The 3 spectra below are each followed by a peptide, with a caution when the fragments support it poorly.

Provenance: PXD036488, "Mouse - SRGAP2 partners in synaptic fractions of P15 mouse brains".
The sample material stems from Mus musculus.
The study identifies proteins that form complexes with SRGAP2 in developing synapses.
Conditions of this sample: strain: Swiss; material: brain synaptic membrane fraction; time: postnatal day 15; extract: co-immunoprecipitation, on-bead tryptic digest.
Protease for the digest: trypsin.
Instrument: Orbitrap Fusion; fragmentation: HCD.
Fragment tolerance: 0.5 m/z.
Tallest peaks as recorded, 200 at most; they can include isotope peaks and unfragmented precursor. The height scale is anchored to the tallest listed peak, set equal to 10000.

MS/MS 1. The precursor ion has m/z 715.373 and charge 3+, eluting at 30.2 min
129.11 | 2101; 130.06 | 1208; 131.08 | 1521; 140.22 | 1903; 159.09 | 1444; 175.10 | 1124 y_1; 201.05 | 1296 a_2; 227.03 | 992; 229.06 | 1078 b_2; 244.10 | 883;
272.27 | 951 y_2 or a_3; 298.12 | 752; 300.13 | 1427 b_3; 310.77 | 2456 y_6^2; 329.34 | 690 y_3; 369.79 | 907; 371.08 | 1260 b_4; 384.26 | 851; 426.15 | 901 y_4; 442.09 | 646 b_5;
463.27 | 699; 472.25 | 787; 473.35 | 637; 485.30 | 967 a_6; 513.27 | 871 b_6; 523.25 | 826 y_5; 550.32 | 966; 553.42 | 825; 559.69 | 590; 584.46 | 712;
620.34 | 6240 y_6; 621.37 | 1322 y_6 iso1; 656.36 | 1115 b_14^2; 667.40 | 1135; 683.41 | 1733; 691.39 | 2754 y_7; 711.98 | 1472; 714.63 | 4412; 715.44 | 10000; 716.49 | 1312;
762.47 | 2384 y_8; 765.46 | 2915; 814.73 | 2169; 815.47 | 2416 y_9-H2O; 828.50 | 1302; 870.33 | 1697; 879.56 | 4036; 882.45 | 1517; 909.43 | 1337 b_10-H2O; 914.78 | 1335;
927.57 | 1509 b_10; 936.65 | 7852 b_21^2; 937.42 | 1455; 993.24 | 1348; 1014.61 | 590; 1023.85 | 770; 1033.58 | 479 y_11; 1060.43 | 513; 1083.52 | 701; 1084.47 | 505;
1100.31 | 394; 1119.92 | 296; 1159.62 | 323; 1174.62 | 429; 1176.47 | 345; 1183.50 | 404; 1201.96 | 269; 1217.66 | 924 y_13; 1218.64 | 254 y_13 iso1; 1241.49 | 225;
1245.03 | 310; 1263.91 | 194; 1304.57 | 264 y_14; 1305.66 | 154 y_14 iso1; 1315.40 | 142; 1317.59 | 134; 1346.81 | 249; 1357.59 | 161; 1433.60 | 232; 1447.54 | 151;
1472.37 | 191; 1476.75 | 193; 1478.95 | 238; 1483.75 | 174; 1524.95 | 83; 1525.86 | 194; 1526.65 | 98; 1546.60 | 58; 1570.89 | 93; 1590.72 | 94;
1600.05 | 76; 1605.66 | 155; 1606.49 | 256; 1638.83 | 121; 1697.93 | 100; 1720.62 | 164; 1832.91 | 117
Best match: DLAAAAAQKSPSAEAAAPPPGPR
Conf.: 0.99
Theoretical neutral mass: 2143.1022 Da
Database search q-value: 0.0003

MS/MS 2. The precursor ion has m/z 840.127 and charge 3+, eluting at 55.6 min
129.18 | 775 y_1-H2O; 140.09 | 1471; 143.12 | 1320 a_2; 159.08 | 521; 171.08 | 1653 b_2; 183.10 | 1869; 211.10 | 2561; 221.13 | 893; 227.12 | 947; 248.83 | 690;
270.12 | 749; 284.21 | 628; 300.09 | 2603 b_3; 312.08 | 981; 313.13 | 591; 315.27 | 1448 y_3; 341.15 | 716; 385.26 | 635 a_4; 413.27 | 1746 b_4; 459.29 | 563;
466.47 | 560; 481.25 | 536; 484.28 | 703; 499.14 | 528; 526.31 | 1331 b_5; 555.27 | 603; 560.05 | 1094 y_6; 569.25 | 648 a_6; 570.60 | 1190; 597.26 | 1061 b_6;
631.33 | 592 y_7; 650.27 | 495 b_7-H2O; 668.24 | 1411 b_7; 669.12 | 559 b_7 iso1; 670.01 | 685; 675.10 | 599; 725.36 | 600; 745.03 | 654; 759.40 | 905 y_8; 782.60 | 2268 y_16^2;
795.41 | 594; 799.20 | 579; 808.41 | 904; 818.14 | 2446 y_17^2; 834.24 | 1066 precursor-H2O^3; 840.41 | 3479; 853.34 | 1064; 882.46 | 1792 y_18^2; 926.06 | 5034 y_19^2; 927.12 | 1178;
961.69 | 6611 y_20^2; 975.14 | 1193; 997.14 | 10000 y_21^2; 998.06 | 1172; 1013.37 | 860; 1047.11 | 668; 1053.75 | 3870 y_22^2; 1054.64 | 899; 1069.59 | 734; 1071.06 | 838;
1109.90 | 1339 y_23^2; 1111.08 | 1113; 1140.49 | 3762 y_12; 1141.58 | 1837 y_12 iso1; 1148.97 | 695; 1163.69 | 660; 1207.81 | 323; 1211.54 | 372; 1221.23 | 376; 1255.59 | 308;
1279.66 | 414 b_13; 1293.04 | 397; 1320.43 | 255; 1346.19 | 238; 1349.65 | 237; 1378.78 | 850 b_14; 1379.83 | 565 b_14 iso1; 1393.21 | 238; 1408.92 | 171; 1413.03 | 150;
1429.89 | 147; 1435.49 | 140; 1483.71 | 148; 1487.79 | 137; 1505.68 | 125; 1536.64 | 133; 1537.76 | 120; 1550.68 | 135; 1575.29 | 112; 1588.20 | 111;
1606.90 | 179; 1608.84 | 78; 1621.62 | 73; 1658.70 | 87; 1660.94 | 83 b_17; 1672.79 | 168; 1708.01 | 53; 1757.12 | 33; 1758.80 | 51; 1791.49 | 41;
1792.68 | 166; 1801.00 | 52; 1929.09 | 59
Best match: GLELLAASEAPRAVPGQVQASGTPAK
Conf.: 0.99
Theoretical neutral mass: 2517.3551 Da
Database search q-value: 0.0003

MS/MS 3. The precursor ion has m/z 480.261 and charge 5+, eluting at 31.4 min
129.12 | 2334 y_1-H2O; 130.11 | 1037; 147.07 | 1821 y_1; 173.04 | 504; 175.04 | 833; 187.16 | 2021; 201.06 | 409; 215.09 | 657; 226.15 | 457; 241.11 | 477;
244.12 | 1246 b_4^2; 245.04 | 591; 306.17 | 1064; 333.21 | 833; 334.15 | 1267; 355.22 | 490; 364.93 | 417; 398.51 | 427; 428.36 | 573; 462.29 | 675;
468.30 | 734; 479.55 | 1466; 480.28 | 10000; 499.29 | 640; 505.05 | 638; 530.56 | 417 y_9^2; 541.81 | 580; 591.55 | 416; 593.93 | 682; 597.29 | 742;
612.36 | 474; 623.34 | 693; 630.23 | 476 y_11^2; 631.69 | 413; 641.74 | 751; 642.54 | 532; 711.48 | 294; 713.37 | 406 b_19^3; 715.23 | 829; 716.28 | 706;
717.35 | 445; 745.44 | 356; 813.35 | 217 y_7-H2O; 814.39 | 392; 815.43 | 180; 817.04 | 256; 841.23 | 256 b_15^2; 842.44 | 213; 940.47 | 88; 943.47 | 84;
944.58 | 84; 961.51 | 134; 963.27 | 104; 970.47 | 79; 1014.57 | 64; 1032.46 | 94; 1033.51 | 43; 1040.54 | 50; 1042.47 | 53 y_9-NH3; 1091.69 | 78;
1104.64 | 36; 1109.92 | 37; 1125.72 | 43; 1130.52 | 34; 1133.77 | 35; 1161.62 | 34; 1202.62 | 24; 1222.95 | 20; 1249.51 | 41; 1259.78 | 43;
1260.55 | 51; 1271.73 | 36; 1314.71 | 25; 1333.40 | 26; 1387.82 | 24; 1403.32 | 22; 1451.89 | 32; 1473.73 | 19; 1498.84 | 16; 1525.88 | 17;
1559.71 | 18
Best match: M[Oxidation]PEINIKAPKISMPDVDLELK
Conf.: 0.50